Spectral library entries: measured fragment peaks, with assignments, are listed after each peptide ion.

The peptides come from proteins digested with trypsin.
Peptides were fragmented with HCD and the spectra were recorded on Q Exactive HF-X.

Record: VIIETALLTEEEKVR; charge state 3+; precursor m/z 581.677
[120.083,18.0]|[129.104,6.0]|[136.078,16.6]|[143.120,11.7]|
[147.115,3.7]|[171.115,4.7]|[173.095,5.6] (int TA)|[175.122,9.5] (y1+)|
[185.167,100.0] (a2+)|[199.183,9.4] (int II-CO)|[200.142,5.2]|[201.127,7.6]|
[213.163,45.3] (b2+)|[215.142,15.1] (int LT)|[227.179,5.1] (int II)|[229.121,6.4]|
[243.137,18.9] (int IE)|[274.191,3.5] (y2+)|[284.128,4.4] (int ETA-H2O)|[286.144,5.4]|
[286.180,8.6] (int TAL)|[287.142,4.3]|[302.139,8.4] (int ETA)|[304.134,7.1]|
[326.176,4.3] (int IET-H2O)|[344.186,7.1] (int IET)|[369.220,3.6]|[376.189,4.3]|
[386.210,3.9] (y6-H2O++)|[387.230,3.7]|[397.214,10.5]|[399.269,3.2] (int TALL)|
[402.288,4.6] (y3+)|[415.225,13.8] (int IETA)|[445.739,4.4] (y7++)|[500.316,5.1]|
[502.282,6.7] (y8++)|[510.299,5.2]|[528.310,9.8]|[531.333,5.0] (y4+)|
[558.825,9.1] (y9++)|[576.299,3.1]|[594.344,9.4] (y10++)|[635.865,4.0] (y11-H2O++)|
[644.868,26.6] (y11++)|[660.377,9.6] (y5+)|[675.334,6.9]|[691.344,4.3]|
[700.387,8.6] (y12-H2O++)|[709.391,21.6] (y12++)|[756.927,6.2] (y13-H2O++)|[762.447,4.6]|
[763.449,5.5]|[765.933,36.7] (y13++)|[789.422,14.0] (y6+)|[823.471,5.7]|
[890.470,45.8] (y7+)|[907.503,8.5]|[935.504,4.6]|[991.556,4.5]|
[1003.555,34.3] (y8+)|[1116.640,14.8] (y9+)|[1187.676,6.1] (y10+)|[1288.729,9.5] (y11+)
ID confidence: 99%

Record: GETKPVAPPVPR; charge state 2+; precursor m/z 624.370
[104.054,1.5]|[129.104,64.9]|[130.088,4.7]|[136.078,4.3]|
[147.115,8.1]|[159.079,2.6] (a2+)|[169.136,5.4] (int PV-CO)|[175.121,2.1] (y1+)|
[185.131,1.3]|[186.127,1.4]|[187.074,6.1] (b2+)|[197.132,3.4] (int PV)|
[212.142,12.2] (int TK-H2O)|[217.140,6.4]|[217.302,1.5]|[226.085,1.5]|
[230.153,37.3] (int TK)|[240.137,1.3]|[245.135,2.1]|[248.164,4.2]|
[255.149,1.9] (y2-NH3+)|[267.120,2.3]|[268.169,2.5] (int PVA)|[272.176,3.5] (y2+)|
[274.190,1.5]|[288.123,6.3] (b3+)|[294.152,1.9]|[299.143,1.4]|
[300.919,2.2]|[300.963,1.3]|[396.268,1.5] (int KPVA)|[398.210,8.8] (b4-H2O+)|
[416.221,2.0] (b4+)|[416.762,7.1] (y8++)|[418.933,1.6]|[437.266,1.6]|
[468.299,1.9] (y4+)|[480.811,6.8] (y9++)|[511.266,2.4]|[513.276,1.3] (b5+)|
[531.338,3.5] (y10++)|[560.273,6.0]|[565.354,20.4] (y5+)|[567.306,3.0]|
[596.370,14.5]|[606.298,2.1]|[614.847,3.3]|[615.362,2.9] (p-H2O++)|
[631.339,1.8]|[634.322,2.2]|[636.390,9.5] (y6+)|[661.851,2.8]|
[665.375,1.5] (b7-H2O+)|[683.380,3.2] (b7+)|[735.463,5.0] (y7+)|[781.383,1.5]|
[832.516,100.0] (y8+)|[960.604,1.4] (y9+)|[976.549,1.3]|[999.535,2.8]|
[1002.579,4.8]|[1003.565,2.5]|[1100.587,2.1]|[1133.599,2.1]
ID confidence: 99%